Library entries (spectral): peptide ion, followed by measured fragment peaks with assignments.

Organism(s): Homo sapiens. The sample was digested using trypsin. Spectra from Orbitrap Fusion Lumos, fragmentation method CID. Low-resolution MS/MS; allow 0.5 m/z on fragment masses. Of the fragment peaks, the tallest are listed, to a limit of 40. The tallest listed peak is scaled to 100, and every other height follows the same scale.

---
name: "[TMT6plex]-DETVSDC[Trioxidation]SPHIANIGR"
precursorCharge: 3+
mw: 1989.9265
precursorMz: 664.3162
ms2:
  345.21: 9  # y3 or b1
  376.29: 7
  390.81: 33  # y7++
  399.21: 10
  439.33: 100  # y8++
  443.71: 13
  459.27: 11  # y4
  474.18: 20  # b2
  482.87: 54  # y9++
  493.27: 10
  530.31: 20  # y5
  558.33: 36  # y10++
  575.32: 17  # b3
  600.39: 12
  609.46: 11
  615.80: 10  # y11++
  624.99: 24
  631.10: 57
  632.45: 42
  634.15: 8
  637.15: 26
  643.47: 39  # y6
  646.47: 17
  647.70: 29
  650.35: 16  # y12-H2O++
  652.58: 21
  655.37: 12
  674.41: 54  # b4
  708.84: 12  # y13++
  719.80: 13
  761.42: 10  # b5
  770.39: 30
  835.85: 30
  876.40: 23  # b6
  877.49: 17
  885.43: 19
  886.48: 11
  919.44: 12
  920.94: 16
  1032.47: 12
Conf.: 90%

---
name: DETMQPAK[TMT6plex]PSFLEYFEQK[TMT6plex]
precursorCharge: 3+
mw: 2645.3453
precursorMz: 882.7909
ms2:
  328.04: 5  # b3-H2O
  346.12: 5  # b3
  376.26: 8  # y1
  459.10: 6  # b4-H2O
  504.29: 9  # y2
  526.32: 9
  566.02: 15  # b8++
  587.16: 5  # b5-H2O
  605.19: 5  # b5
  633.29: 12  # y3
  634.40: 7
  736.04: 8
  759.04: 22  # y10++
  780.40: 11  # y4
  781.42: 5  # y4 13C
  788.21: 11  # b12++
  801.83: 8
  844.56: 5
  850.86: 5
  853.03: 9
  865.17: 8
  934.35: 12  # b14++
  937.76: 8  # y11++
  943.45: 12  # y5
  944.35: 7  # y5 13C
  1007.86: 17  # b15++
  1012.87: 6
  1013.52: 4
  1021.47: 21  # y13++
  1022.09: 100
  1072.43: 25  # y6 or b16++
  1073.38: 7
  1085.99: 13  # y14++
  1130.51: 11  # b8
  1131.60: 10  # b8 13C
  1136.62: 11
  1158.39: 6
  1159.43: 5
  1516.72: 12  # y10
  1517.76: 14  # y10 13C
Conf.: 99%

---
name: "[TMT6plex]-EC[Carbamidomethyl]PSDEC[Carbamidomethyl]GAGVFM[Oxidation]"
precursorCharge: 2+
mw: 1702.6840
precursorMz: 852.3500
ms2:
  313.11: 35  # y2
  359.22: 2  # b1
  412.21: 3  # y3
  469.16: 11  # y4
  519.27: 8  # b2
  540.24: 2  # y5
  597.28: 10  # y6
  609.27: 4
  618.21: 5
  646.76: 19
  682.31: 3
  687.19: 3
  696.33: 54
  703.33: 4  # b4
  757.39: 12  # y7
  760.77: 4
  769.86: 28
  786.49: 2
  797.89: 2
  818.37: 6  # b5
  819.52: 3  # b5 13C
  820.43: 8
  830.58: 2
  834.39: 4
  835.63: 2
  843.41: 9  # precursor-H2O++
  886.28: 4  # y8
  908.16: 4
  947.39: 13  # b6
  1001.39: 3  # y9
  1107.43: 15  # b7
  1164.52: 6  # b8
  1185.40: 8  # y11
  1235.49: 34  # b9
  1292.45: 9  # b10
  1345.41: 3  # y12
  1373.52: 3  # b11-H2O
  1391.59: 100  # b11
  1392.82: 3
  1538.61: 16  # b12
Conf.: 99%

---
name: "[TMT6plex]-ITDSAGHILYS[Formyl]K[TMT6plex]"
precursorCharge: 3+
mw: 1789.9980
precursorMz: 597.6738
ms2:
  288.18: 13
  376.28: 32  # y1
  384.94: 10
  442.31: 33
  456.26: 100  # b7++
  483.25: 8
  491.33: 20  # y2
  498.87: 10
  512.85: 89  # b8++
  559.28: 17  # b3
  565.88: 45
  567.72: 10
  569.36: 59  # b9++
  573.64: 79  # y8++
  576.23: 8
  577.43: 10
  579.63: 7
  582.49: 19
  585.93: 8
  588.86: 10
  591.72: 12  # precursor-H2O+++
  615.91: 9
  616.90: 10  # y9++
  650.87: 17  # b10++
  654.37: 57  # y3
  671.71: 8
  672.32: 35
  673.00: 8
  688.29: 8
  724.57: 9
  738.86: 9
  752.78: 46
  767.42: 70  # y4
  768.37: 15  # y4 13C
  774.42: 18  # b6
  809.44: 7
  817.19: 12
  818.17: 10
  827.49: 7
  880.56: 14  # y5
Conf.: 90%